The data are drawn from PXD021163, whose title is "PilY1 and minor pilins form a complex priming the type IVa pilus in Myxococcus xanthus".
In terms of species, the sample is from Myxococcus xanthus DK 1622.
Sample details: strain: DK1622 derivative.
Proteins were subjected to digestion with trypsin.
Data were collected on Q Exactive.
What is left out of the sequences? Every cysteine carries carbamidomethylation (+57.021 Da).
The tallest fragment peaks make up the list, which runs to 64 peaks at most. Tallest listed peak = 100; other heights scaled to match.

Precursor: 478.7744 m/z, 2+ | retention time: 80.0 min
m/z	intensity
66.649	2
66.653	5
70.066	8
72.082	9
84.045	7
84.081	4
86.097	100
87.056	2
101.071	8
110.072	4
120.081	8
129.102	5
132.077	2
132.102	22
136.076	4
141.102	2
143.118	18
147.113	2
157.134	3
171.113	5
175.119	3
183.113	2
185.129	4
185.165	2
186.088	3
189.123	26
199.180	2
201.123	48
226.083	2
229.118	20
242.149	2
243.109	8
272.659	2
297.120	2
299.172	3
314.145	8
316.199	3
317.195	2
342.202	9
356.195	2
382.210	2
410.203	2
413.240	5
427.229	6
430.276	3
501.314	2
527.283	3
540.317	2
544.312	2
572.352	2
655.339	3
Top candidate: DIIANQLGL [very high, 99%]
PTMs: none | Molecular formula: C42H73N11O14 | Precursor error: +0.4 ppm | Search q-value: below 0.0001 | Protein: Acyl-CoA dehydrogenase (MXAN_4304, Q1D4E4)
Matched peaks: y1 at 132.102 | y2 at 189.123 | y5 at 544.312 | b2 at 229.118 | b3 at 342.202 | b4 at 413.240 | b5 at 527.283 | b6 at 655.339 | y2-H2O at 171.113 | a2 at 201.123 | internal IA-CO at 157.134 | internal IA at 185.129 | internal AN at 186.088 | internal QL at 242.149 | internal NQ at 243.109 | internal IAN at 299.172 | internal ANQ at 314.145 | internal NQL at 356.195 | internal IANQ at 427.229 | imm Q-NH3 at 84.045 | imm L/I at 86.097 | imm N at 87.056 | imm Q at 101.071